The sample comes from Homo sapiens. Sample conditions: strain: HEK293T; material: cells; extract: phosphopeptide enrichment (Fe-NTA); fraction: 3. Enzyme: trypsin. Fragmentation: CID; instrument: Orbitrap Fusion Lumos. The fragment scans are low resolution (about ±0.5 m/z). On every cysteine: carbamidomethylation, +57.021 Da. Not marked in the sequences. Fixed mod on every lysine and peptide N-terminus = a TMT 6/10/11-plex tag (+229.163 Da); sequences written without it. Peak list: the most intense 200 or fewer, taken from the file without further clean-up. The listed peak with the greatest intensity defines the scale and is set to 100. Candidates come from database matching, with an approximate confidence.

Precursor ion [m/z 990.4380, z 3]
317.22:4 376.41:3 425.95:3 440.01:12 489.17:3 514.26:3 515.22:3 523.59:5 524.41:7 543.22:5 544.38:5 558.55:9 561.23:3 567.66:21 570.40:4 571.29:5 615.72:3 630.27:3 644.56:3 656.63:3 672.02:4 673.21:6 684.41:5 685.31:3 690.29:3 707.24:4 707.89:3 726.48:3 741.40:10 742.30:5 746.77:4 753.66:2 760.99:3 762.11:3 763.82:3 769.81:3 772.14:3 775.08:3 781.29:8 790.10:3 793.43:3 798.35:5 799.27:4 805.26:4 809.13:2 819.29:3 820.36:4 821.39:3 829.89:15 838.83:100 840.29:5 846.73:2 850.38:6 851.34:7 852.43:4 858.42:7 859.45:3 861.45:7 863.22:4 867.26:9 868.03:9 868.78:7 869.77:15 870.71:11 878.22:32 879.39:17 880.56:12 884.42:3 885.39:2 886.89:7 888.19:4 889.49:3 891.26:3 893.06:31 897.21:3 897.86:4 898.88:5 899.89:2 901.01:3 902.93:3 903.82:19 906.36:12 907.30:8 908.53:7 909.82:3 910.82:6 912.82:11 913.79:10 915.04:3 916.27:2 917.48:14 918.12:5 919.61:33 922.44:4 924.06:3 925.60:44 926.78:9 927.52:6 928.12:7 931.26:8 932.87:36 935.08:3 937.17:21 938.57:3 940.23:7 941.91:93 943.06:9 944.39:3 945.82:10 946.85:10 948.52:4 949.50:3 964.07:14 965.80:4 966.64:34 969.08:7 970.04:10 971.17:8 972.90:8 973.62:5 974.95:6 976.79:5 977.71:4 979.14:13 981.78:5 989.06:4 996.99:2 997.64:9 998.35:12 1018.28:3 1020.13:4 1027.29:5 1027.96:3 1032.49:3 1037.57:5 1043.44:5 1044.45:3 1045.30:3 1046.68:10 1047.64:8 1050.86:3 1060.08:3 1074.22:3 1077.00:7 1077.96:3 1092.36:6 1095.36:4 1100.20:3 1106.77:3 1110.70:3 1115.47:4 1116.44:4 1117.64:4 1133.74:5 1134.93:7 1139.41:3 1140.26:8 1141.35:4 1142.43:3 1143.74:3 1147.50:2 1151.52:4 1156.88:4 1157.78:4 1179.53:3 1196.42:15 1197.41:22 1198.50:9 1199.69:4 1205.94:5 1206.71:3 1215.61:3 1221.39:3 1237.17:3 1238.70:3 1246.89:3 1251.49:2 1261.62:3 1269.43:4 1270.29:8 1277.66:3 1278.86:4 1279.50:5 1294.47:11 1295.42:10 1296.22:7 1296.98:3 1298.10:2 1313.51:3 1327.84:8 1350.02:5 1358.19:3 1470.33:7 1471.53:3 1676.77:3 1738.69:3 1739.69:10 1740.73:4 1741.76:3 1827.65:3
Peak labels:
mz,ion
317.22,y3+
561.23,y5+
690.29,y6+
819.29,y7+
1043.44,y9+
1140.26,y10+
1294.47,y12+
1739.69,y17+
998.35,y20++
514.26,b4+
571.29,b5+
684.41,b6+
741.40,b7+
878.22,b8+
440.01,b8++
1133.74,b11+
567.66,b11++
838.83,b17++
867.26,b18++
964.07,b20++
1139.41,y11-H3PO4+
906.36,b19-H2O++
1046.68,b10+ or y21++
685.31,b6+ isotope
742.30,b7+ isotope
879.39,b8+ isotope
1044.45,y9+ isotope
1141.35,y10+ isotope
1295.42,y12+ isotope
1740.73,y17+ isotope
Call: AAAAGLGHPASPGGSEDGPPGS[Phospho]EEEDAAR
Estimated confidence: fairly high
Other candidates: AAAAGLGHPASPGGS[Phospho]EDGPPGSEEEDAAR (very low)
Too few site-determining ions to place the modification firmly.
Modified residues: phosphorylation on S22 | Calculated monoisotopic mass: 2968.3039 Da | Precursor mass error: -3.9 ppm | Explained intensity: 24% | Cleavages seen: 16 of 28 | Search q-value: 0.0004 | Protein match: AT-rich interactive domain-containing protein 3A (ARID3A, Q99856) | Position in protein: 67-95 | Neutral mass: 2968.292 Da | Residues the ladder does not order: A1-A4, A10-S11, G13-D17, G21-S22, E25-D26, A27-R29